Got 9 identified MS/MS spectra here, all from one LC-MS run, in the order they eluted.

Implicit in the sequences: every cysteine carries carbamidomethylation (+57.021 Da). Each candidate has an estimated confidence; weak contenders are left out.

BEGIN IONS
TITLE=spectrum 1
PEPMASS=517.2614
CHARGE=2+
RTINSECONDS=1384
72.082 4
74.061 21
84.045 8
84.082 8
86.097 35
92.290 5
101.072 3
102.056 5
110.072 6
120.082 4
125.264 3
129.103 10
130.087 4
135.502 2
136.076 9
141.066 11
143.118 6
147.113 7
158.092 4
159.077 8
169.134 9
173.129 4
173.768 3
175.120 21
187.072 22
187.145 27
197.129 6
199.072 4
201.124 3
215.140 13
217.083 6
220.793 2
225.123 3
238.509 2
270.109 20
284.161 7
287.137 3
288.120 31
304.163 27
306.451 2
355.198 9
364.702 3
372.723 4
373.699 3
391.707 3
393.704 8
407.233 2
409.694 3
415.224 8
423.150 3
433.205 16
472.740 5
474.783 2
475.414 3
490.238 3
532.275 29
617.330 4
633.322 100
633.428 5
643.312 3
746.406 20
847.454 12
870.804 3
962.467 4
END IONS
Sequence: ADTLTVEER (0.99)
Theoretical neutral mass: 1032.5088 Da | Intensity explained: 73% | From protein: Septin-type G domain-containing protein (FUG_LOCUS355997, A0A2H3FXA9)
Identified fragments: 72.082 (immonium V), 74.061 (immonium T), 84.045 (immonium E-H2O), 86.097 (immonium L/I), 102.056 (immonium E), 158.092 (y1-NH3), 159.077 (a2), 173.129 (int(TV-CO)), 175.120 (y1), 187.072 (b2), 187.145 (int(TL-CO)), 197.129 (int(TL-H2O)), 199.072 (int(DT-H2O)), 201.124 (int(TV)), 215.140 (int(TL)), 217.083 (int(DT)), 270.109 (b3-H2O), 287.137 (y2-NH3), 288.120 (b3), 304.163 (y2), 364.702 (y6-H2O^2), 415.224 (y7-H2O^2), 433.205 (y3), 472.740 (y8-H2O^2), 532.275 (y4), 633.322 (y5), 746.406 (y6), 847.454 (y7)

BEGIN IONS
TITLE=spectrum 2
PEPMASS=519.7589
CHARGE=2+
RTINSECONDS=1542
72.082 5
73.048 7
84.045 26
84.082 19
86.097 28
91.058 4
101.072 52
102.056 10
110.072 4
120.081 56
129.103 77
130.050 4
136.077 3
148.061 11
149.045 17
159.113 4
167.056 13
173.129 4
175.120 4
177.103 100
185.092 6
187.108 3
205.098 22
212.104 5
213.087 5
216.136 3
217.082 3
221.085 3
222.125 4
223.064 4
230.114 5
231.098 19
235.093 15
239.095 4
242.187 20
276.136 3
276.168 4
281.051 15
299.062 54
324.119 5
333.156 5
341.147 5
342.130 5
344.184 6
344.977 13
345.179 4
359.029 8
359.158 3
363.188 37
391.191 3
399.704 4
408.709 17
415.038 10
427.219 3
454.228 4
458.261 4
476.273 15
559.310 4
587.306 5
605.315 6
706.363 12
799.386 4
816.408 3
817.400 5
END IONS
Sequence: GFQTEIKSE (0.99)
Theoretical neutral mass: 1037.5029 Da | Intensity explained: 64% | From protein: Arylamine N-acetyltransferase 2 (nat2, D8FSV2)
Identified fragments: 84.045 (immonium E-H2O), 84.082 (immonium K-NH3), 86.097 (immonium L/I), 101.072 (immonium Q), 102.056 (immonium E), 120.081 (immonium F), 130.050 (y1-H2O), 148.061 (y1), 177.103 (a2), 205.098 (b2), 212.104 (int(QT-H2O)), 213.087 (int(TE-H2O)), 216.136 (int(KS)), 217.082 (y2-H2O), 230.114 (int(QT)), 231.098 (int(TE)), 235.093 (y2), 242.187 (int(IK)), 276.136 (int(FQ)), 333.156 (b3), 341.147 (int(QTE-H2O)), 344.184 (int(TEI)), 345.179 (y3-H2O), 359.158 (int(QTE)), 363.188 (y3), 408.709 (y7-H2O^2), 458.261 (y4-H2O), 476.273 (y4), 587.306 (y5-H2O), 605.315 (y5), 706.363 (y6), 816.408 (y7-H2O), 817.400 (y7-NH3)

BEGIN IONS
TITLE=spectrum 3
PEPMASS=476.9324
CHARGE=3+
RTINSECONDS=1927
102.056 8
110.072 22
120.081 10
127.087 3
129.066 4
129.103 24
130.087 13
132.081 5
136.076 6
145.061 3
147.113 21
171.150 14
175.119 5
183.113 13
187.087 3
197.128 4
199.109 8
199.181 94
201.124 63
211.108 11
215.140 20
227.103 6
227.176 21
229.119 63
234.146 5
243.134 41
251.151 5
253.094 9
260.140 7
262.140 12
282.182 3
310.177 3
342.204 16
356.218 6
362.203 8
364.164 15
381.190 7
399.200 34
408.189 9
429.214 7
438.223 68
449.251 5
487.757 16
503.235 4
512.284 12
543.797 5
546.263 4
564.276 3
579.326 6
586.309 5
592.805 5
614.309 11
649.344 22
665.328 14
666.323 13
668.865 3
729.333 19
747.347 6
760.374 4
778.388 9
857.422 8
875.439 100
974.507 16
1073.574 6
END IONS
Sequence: LLEVVPEHIHDK (0.99)
Theoretical neutral mass: 1427.7773 Da | Intensity explained: 83% | From protein: Fructose-1,6-bisphosphatase (FUG_LOCUS306124, A0A2H3GYP5)
Identified fragments: 102.056 (immonium E), 110.072 (immonium H), 129.103 (y1-H2O), 130.087 (y1-NH3), 147.113 (y1), 197.128 (int(VP)), 199.109 (int(PE-CO)), 199.181 (a2), 201.124 (int(EV-CO)), 211.108 (int(EV-H2O)), 215.140 (int(LE-CO)), 227.103 (int(PE)), 227.176 (b2), 229.119 (int(EV)), 243.134 (int(LE)), 251.151 (int(HI)), 253.094 (int(HD)), 262.140 (y2), 342.204 (int(LEV)), 356.218 (b3), 364.164 (int(PEH)), 381.190 (y3-H2O), 399.200 (y3), 429.214 (y7-H2O^2), 438.223 (y7^2), 487.757 (y8^2), 503.235 (int(HIHD)), 512.284 (y4), 592.805 (y10-H2O^2), 614.309 (int(PEHIH)), 649.344 (y5), 729.333 (int(PEHIHD)), 760.374 (y6-H2O), 778.388 (y6), 857.422 (y7-H2O), 875.439 (y7), 974.507 (y8), 1073.574 (y9)

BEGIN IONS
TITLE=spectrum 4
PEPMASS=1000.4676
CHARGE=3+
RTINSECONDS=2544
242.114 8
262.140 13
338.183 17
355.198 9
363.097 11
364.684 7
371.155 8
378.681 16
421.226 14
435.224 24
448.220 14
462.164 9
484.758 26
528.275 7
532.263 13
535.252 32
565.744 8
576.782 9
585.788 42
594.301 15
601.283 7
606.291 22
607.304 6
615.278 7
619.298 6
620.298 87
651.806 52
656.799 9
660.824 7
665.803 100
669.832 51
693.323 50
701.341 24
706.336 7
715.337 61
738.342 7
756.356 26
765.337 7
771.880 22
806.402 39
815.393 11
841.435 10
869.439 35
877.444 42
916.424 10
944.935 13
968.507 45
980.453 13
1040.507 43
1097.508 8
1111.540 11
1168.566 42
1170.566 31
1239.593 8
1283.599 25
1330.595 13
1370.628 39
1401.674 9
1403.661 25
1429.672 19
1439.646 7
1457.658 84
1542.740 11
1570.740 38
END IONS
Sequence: SLHGHSHIVSDCVISSDGAYALSASWDK (0.99)
Theoretical neutral mass: 2998.3879 Da | Intensity explained: 76% | From protein: Uncharacterized protein (FUG_LOCUS179154, A0A2H3H159)
Identified fragments: 262.140 (y2), 338.183 (b3), 363.097 (int(SDC)), 378.681 (b7^2), 435.224 (b8^2), 448.220 (y3), 462.164 (int(VSDC)), 484.758 (b9^2), 528.275 (b10^2), 532.263 (b5), 535.252 (y4), 576.782 (b11-H2O^2), 585.788 (b11^2), 601.283 (b6-H2O), 606.291 (y5), 619.298 (b6), 656.799 (b12-H2O^2), 665.803 (b12^2), 693.323 (y6), 706.336 (b13-H2O^2), 715.337 (b13^2), 738.342 (b7-H2O), 756.356 (b7), 771.880 (b14^2), 806.402 (y7), 815.393 (b15^2), 869.439 (b8), 877.444 (y8), 916.424 (b17^2), 944.935 (b18^2), 968.507 (b9), 980.453 (b19^2), 1040.507 (y9), 1097.508 (b21^2), 1111.540 (y10), 1168.566 (y11), 1170.566 (b11), 1283.599 (y12), 1330.595 (b12), 1370.628 (y13), 1401.674 (a13), 1429.672 (b13), 1439.646 (y14-H2O), 1457.658 (y14), 1542.740 (b14), 1570.740 (y15)

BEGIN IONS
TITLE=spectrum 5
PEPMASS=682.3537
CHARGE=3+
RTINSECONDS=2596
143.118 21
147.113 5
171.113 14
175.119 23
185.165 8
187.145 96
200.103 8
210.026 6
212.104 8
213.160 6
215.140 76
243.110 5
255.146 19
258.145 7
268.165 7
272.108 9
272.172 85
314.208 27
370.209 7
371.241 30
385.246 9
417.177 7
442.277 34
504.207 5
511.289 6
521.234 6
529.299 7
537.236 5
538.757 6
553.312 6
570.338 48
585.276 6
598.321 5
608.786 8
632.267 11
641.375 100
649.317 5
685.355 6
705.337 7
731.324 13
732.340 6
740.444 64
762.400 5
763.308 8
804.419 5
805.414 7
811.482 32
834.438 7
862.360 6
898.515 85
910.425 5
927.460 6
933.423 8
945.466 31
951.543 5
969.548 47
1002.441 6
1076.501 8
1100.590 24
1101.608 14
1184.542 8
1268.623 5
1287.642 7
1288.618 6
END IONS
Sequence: TIVAGSSSGGQMASAVAQAVPR (0.99)
Theoretical neutral mass: 2044.0371 Da | Intensity explained: 82% | From protein: Alpha/beta hydrolase fold-3 domain-containing protein (FUG_LOCUS568, A0A2H3FLB7)
Identified fragments: 143.118 (int(VA-CO)), 171.113 (int(VA)), 175.119 (y1), 185.165 (int(IV-CO)), 187.145 (a2), 200.103 (int(AQ)), 213.160 (int(IV)), 215.140 (b2), 243.110 (int(GGQ)), 255.146 (y2-NH3), 258.145 (int(SAV)), 268.165 (int(AVP)), 272.172 (y2), 314.208 (b3), 370.209 (int(AVAQ)), 371.241 (y3), 385.246 (b4), 442.277 (y4), 511.289 (b6-H2O), 529.299 (b6), 553.312 (y5-NH3), 570.338 (y5), 598.321 (b7-H2O), 641.375 (y6), 685.355 (b8-H2O), 740.444 (y7), 811.482 (y8), 898.515 (y9), 927.460 (b11-H2O), 945.466 (b11), 951.543 (y10-H2O), 969.548 (y10), 1076.501 (b12), 1100.590 (y11)

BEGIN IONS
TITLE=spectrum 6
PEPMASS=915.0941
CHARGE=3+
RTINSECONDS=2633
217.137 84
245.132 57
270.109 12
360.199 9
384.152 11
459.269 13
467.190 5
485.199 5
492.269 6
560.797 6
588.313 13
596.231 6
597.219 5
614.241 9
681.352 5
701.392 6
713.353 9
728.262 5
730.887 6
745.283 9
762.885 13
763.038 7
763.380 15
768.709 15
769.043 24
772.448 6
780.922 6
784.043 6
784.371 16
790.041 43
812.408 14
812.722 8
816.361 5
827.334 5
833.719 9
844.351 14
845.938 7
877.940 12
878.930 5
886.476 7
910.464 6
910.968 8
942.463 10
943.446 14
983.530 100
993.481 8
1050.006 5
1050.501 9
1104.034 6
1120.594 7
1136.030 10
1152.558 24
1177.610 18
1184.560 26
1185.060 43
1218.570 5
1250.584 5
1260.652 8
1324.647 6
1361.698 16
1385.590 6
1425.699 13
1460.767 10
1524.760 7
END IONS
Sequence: MIMPGDNTEMVVTM[Oxidation]GHPNAIEVGQR (0.99)
Theoretical neutral mass: 2742.2598 Da | Intensity explained: 77% | From protein: Elongation factor Tu (FUG_LOCUS122190, A0A2H3HLZ4)
Identified fragments: 217.137 (a2), 245.132 (b2), 270.109 (int(PGD)), 360.199 (y3), 384.152 (int(PGDN)), 459.269 (y4), 485.199 (int(PGDNT)), 492.269 (y9^2), 560.797 (y10^2), 588.313 (y5), 614.241 (int(PGDNTE)), 681.352 (y13-CH4SO^2), 701.392 (y6), 713.353 (y13^2), 730.887 (y14-CH4SO^2), 762.885 (y14^2), 763.380 (y14^2 isotope), 790.041 (y22^3), 833.719 (y23^3), 845.938 (y16-CH4SO^2), 877.940 (y16^2), 886.476 (y8), 910.464 (y17-CH4SO^2), 910.968 (y17-CH4SO^2 isotope), 942.463 (y17^2), 983.530 (y9), 1050.006 (y19^2), 1050.501 (y19^2 isotope), 1104.034 (y21-CH4SO^2), 1120.594 (y10), 1136.030 (y21^2), 1152.558 (y22-CH4SO^2), 1177.610 (y11), 1184.560 (y22^2), 1185.060 (y22^2 isotope), 1260.652 (y12-CH4SO), 1324.647 (y12), 1361.698 (y13-CH4SO), 1425.699 (y13), 1460.767 (y14-CH4SO), 1524.760 (y14)

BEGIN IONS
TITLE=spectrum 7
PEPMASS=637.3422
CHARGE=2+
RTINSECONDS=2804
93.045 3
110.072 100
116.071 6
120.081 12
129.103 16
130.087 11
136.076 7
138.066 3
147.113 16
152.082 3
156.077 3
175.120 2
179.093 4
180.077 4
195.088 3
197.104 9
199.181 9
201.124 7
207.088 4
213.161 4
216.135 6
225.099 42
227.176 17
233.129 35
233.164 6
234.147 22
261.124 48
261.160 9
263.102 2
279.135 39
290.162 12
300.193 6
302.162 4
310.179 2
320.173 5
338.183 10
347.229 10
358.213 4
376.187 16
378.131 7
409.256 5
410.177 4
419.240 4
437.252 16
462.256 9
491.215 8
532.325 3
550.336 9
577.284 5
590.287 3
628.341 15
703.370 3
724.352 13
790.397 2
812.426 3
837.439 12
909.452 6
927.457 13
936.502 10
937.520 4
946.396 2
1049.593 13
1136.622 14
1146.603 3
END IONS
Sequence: HSLVIFDDLSK (0.99)
Theoretical neutral mass: 1272.6714 Da | Intensity explained: 67%
Identified fragments: 110.072 (immonium H), 120.081 (immonium F), 129.103 (y1-H2O), 130.087 (y1-NH3), 147.113 (y1), 197.104 (a2), 201.124 (int(SL)), 207.088 (b2-H2O), 213.161 (int(LV)), 216.135 (y2-H2O), 225.099 (b2), 233.164 (int(IF-CO)), 234.147 (y2), 261.160 (int(IF)), 263.102 (int(FD)), 300.193 (int(SLV)), 320.173 (b3-H2O), 338.183 (b3), 347.229 (y3), 376.187 (int(IFD)), 378.131 (int(FDD)), 409.256 (a4), 419.240 (b4-H2O), 437.252 (b4), 462.256 (y4), 491.215 (int(IFDD)), 532.325 (b5-H2O), 550.336 (b5), 577.284 (y5), 628.341 (prec-H2O^2), 724.352 (y6), 812.426 (b7), 837.439 (y7), 909.452 (b8-H2O), 927.457 (b8), 936.502 (y8), 1049.593 (y9), 1136.622 (y10)

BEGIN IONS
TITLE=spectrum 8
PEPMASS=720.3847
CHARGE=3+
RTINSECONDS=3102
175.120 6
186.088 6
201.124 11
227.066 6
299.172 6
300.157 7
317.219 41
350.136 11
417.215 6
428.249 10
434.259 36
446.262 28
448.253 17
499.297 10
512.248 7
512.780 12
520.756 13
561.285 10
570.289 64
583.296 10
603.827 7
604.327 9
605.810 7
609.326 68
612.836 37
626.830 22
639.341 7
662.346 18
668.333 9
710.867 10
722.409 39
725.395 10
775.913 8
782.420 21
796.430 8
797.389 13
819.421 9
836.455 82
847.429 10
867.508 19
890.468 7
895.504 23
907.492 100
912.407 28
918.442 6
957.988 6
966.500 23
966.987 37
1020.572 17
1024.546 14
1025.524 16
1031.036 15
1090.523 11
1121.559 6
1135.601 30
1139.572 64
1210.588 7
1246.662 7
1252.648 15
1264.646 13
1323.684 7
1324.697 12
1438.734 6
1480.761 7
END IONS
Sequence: VKDRPEGIEDLANLYEGLK (0.99)
Theoretical neutral mass: 2158.1270 Da | Intensity explained: 71% | From protein: GrpE protein homolog (FUG_LOCUS431663, A0A2H3FDN8)
Identified fragments: 186.088 (int(AN)), 299.172 (int(LAN)), 300.157 (int(EGI)), 317.219 (y3), 350.136 (int(YEG)), 428.249 (y4-H2O), 446.262 (y4), 448.253 (b8^2), 499.297 (b4), 512.780 (b9^2), 561.285 (b10-H2O^2), 570.289 (b10^2), 609.326 (y5), 626.830 (b11^2), 662.346 (b12^2), 710.867 (b13-NH3^2), 722.409 (y6), 725.395 (b6), 775.913 (b14^2), 782.420 (b7), 819.421 (y7-NH3), 836.455 (y7), 867.508 (a8), 890.468 (y8-NH3), 895.504 (b8), 907.492 (y8), 957.988 (y17-NH3^2), 966.500 (y17^2), 1020.572 (y9), 1024.546 (b9), 1121.559 (b10-H2O), 1135.601 (y10), 1139.572 (b10), 1252.648 (b11), 1264.646 (y11), 1323.684 (b12)

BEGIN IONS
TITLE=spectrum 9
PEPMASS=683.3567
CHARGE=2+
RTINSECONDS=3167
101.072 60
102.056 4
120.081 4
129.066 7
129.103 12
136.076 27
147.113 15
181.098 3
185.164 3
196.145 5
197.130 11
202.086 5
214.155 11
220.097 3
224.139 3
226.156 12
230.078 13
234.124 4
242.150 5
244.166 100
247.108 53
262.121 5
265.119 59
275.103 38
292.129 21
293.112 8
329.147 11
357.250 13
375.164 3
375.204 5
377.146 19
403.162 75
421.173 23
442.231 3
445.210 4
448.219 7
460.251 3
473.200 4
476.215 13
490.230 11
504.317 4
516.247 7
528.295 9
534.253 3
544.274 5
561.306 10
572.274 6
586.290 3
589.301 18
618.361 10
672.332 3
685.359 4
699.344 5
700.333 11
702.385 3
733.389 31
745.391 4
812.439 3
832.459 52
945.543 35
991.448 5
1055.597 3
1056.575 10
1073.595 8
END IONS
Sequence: EYQIVDNFLPK (0.99)
Theoretical neutral mass: 1364.6976 Da | Intensity explained: 80% | From protein: Small ribosomal subunit protein uS5 (FUG_LOCUS289739, A0A2H3FY04)
Identified fragments: 101.072 (immonium Q), 102.056 (a1), 120.081 (immonium F), 129.103 (y1-H2O), 136.076 (immonium Y), 147.113 (y1), 214.155 (int(QI-CO)), 226.156 (y2-H2O), 230.078 (int(DN)), 234.124 (int(NF-CO)), 242.150 (int(QI)), 244.166 (y2), 262.121 (int(NF)), 265.119 (a2), 275.103 (b2-H2O), 292.129 (int(YQ)), 293.112 (b2), 329.147 (int(VDN)), 357.250 (y3), 375.204 (int(NFL)), 377.146 (int(DNF)), 403.162 (b3-H2O), 421.173 (b3), 442.231 (int(IVDN)), 476.215 (int(VDNF)), 490.230 (int(DNFL)), 504.317 (y4), 516.247 (b4-H2O), 528.295 (y9-H2O^2), 534.253 (b4), 618.361 (y5), 733.389 (y6), 832.459 (y7), 945.543 (y8), 991.448 (b8-H2O), 1055.597 (y9-H2O), 1056.575 (y9-NH3), 1073.595 (y9)

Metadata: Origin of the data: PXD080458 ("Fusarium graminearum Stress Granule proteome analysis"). The sample derives from Fusarium graminearum. Experimental condition: extract: stress granule-enriched fraction. Digested with trypsin. MS used: Q Exactive.